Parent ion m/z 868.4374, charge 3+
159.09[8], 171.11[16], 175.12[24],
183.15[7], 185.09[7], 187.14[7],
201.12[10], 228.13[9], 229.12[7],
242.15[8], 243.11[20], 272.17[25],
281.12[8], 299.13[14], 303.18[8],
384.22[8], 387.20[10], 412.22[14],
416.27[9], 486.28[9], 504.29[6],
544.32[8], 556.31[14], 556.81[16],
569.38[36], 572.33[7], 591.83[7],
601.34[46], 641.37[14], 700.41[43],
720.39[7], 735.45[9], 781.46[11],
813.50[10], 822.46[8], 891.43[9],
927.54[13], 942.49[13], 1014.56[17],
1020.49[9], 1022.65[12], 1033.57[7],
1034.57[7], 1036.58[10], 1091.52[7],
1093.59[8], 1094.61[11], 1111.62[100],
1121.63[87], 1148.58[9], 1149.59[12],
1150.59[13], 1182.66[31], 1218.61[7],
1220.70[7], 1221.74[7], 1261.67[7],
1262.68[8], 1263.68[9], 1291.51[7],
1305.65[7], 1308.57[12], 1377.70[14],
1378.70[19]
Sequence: GLGINC(cam)YIEAC(cam)GIAPSNLVGQLGAR, 99%
Molecular formula: C111H183N33O35S2
Calculated monoisotopic mass: 2602.2996 Da
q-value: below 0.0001
Taxon: Ruegeria pomeroyi
Residues whose order the peaks leave open: G1-L2, I4-I8, C11-G12, Q21-L22, G23-A24
Fragment annotation:
171.11  b2
175.12  y1
185.09  internal-PS
228.13  b3
242.15  internal-QL
281.12  internal-PSN-H2O
299.13  internal-PSN
303.18  y3
384.22  internal-NLVG
412.22  internal-PSNL
544.32  y5
556.31  y11++
556.81  y11++ isotope
591.83  y12++
601.34  y6
700.41  y7
813.50  y8
891.43  b8
927.54  y9
1014.56  y10
1020.49  b9
1091.52  b10
1094.61  y11-NH3
1111.62  y11
1182.66  y12
1308.57  b12

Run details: Species listed for the study: Alteromonas macleodii and Ruegeria pomeroyi DSS-3. Proteins were proteolysed with trypsin. The mass spectrometer was Orbitrap Fusion.